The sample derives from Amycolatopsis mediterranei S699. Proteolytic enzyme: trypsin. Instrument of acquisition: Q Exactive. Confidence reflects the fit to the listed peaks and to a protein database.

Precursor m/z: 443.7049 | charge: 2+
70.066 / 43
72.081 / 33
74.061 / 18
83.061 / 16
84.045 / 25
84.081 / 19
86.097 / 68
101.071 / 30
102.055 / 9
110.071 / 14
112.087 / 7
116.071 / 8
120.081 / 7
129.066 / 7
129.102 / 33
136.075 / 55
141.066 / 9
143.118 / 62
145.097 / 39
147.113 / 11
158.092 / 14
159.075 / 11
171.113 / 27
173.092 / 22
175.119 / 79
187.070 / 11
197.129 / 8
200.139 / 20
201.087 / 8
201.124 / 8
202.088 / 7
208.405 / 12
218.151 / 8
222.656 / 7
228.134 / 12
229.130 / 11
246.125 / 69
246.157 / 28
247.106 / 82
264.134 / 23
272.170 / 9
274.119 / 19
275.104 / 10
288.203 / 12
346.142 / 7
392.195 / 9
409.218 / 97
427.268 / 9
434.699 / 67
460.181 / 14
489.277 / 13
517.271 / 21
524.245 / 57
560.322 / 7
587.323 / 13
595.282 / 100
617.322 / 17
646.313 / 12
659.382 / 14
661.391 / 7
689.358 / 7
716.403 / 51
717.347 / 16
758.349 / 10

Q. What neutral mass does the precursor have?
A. Taking the proton mass 1.00728 off the m/z and then multiplying by 2 gives 885.395 Da.

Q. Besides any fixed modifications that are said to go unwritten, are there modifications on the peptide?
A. Nope.

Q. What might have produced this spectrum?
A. QYADYAR
Reliability: confident, 99%
Next best: nothing close

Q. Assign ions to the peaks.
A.
175.119 y1
246.157 y2
409.218 y3
524.245 y4
595.282 y5
758.349 y6
158.092 y1-NH3
229.130 y2-NH3
392.195 y3-NH3
274.119 b2-H2O
275.104 b2-NH3
346.142 b3-NH3
460.181 b4-H2O
101.071 a1
264.134 a2
434.699 precursor-H2O 2+
84.045 imm Q-NH3
112.087 imm R-NH3
136.075 imm Y

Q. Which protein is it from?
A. ATP-binding protein (RAM_06050, A0A9R0NS94), residues 193 to 199.